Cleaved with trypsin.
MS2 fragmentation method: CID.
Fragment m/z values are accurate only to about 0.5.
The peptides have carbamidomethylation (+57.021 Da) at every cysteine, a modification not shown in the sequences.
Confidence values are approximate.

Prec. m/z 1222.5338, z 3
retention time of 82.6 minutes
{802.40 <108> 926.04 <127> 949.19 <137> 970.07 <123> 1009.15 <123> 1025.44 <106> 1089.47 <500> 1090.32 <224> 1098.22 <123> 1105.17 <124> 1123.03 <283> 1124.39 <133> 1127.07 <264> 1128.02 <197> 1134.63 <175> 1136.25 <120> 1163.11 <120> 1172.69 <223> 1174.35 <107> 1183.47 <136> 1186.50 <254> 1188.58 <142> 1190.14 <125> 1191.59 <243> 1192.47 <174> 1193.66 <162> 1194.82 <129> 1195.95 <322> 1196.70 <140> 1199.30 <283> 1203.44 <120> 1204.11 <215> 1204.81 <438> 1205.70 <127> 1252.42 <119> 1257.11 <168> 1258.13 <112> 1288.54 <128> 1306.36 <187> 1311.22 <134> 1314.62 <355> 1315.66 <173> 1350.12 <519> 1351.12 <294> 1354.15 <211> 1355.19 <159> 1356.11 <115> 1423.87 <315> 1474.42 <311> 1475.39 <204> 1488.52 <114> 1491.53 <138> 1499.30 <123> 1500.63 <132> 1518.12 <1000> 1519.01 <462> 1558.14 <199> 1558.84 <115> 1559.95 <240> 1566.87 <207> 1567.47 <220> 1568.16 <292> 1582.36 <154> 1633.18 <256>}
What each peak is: 802.40 (b9-H2O), 1127.07 (y20++), 1191.59 (y21++), 1257.11 (y22++), 1314.62 (y23++), 1350.12 (y24++), 1423.87 (y25++), 1474.42 (y26++), 1518.12 (b29++ or y27++), 1567.47 (y28++ or b30++)
Assignment: ATGATMVSTFADMEGEETFDSSFLGHADEVVEER - 90%
Modified residues: none
Chemical formula: C155H233N39O60S2
Calculated mass: 3664.5821 Da
Explained intensity: 26%
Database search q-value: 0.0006
Observed mass: 3664.580 Da
Order not shown by the fragments: A1-S8, G15-R34